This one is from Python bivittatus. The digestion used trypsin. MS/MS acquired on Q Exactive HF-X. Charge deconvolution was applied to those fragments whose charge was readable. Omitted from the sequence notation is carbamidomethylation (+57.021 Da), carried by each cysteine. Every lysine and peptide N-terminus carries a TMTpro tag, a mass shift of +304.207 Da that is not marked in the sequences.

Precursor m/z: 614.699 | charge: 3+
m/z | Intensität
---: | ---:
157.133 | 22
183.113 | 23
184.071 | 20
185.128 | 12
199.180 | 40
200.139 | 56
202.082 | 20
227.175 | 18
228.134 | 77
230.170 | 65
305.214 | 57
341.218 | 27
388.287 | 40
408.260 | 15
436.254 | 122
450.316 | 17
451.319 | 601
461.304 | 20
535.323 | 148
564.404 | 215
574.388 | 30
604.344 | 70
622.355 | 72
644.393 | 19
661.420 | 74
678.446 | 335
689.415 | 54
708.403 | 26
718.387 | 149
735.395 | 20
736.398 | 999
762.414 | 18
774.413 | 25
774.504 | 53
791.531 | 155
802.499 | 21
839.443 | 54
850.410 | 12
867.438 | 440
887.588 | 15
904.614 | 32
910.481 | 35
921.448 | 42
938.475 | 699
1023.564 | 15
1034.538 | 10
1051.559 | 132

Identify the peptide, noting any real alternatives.
MVSNMAIINIK
Estimated confidence: near certain

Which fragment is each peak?
736.398 = b4+ | 938.475 = b6+ | 451.319 = y1+ | 867.438 = b5+ | 678.446 = y3+ | 564.404 = y2+ | 791.531 = y4+ | 718.387 = b4-H2O+ | 535.323 = b2+ | 1051.559 = b7+ | 436.254 = b1+ | 228.134 = internal-IN | 661.420 = y3-NH3+ | 622.355 = b3+ | 604.344 = b3-H2O+ | 305.214 = tag ion | 200.139 = internal-IN-CO | 839.443 = a5+ | 774.504 = y4-NH3+ | 921.448 = b6-NH3+ | 199.180 = internal-II-CO | 910.481 = a6+ | 904.614 = y5+ | 341.218 = internal-IIN | 708.403 = a4+ | 157.133 = internal-AI-CO | 202.082 = internal-SN | 184.071 = internal-SN-H2O | 227.175 = internal-II | 1023.564 = a7+ | 887.588 = y5-NH3+ | 408.260 = a1+ | 850.410 = b5-NH3+ | 185.128 = internal-AI | 1034.538 = b7-NH3+

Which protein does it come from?
Alpha-2-macroglobulin (LOC103057914, A0A9F5J5F3), residues 1363 to 1373.

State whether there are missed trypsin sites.
No missed sites.